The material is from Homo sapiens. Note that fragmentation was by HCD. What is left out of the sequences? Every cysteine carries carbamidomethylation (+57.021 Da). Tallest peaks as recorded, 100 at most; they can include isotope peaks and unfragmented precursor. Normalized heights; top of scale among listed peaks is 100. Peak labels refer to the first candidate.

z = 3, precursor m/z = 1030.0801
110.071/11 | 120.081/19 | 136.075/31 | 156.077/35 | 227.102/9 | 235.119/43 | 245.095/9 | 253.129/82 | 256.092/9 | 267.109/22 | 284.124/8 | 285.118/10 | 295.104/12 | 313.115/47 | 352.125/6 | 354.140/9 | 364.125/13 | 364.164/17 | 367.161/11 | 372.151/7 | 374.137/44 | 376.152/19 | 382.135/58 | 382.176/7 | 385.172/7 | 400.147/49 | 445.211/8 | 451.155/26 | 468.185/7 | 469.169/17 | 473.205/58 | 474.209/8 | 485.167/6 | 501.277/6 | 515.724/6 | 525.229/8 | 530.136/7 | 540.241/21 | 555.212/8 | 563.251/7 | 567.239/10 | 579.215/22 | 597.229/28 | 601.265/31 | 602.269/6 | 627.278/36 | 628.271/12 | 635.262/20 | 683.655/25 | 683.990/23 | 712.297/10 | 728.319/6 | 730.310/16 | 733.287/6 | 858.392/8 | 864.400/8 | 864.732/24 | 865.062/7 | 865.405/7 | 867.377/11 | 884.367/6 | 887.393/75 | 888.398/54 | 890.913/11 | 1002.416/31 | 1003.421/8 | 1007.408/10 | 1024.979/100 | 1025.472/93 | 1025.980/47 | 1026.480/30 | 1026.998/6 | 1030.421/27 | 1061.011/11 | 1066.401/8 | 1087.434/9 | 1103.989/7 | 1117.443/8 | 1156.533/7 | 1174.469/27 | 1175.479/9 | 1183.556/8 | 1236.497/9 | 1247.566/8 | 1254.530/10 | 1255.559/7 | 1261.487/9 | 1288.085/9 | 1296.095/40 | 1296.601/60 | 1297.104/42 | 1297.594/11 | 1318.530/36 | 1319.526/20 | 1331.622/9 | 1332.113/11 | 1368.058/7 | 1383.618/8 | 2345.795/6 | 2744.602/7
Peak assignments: y1 +H (156.077); y2 +P (253.129); y3 +E (382.176); y5 +SA (540.241); y6 +S (627.278); y8 +PY (887.393); y9 +D (1002.416); y10 +D (1117.443); y11 +G (1174.469); y12 +S (1261.487); y13 +G (1318.530); y14²⁺ +F (733.287); b8 (730.310); y2-H2O (235.119); y3-H2O (364.164); b3-NH3 (256.092); b4-NH3 (313.115); b5-NH3 (400.147); b8-H2O (712.297); DPY internal (376.152); SAEP internal (385.172); immonium H (110.071); immonium F (120.081); immonium Y (136.075); y8 isotope (888.398); y9 isotope (1003.421); y11 isotope (1175.479); y13 isotope (1319.526)
Possible peptides: {"QGSGSSQ[Deamidated]PMEVQEGYGFGSGDDPYSSAEPH": "35%", "QGSGSSQPMEVQ[Deamidated]EGYGFGSGDDPYSSAEPH": "20%", "QGSGSSQPMEVQEGYGFGSGDDPYSSAEPH selected as M+1": "20%", "Q[Deamidated]GSGSSQPMEVQEGYGFGSGDDPYSSAEPH": "15%"}
Protein's organism: Homo sapiens
Observed mass: 3087.218 Da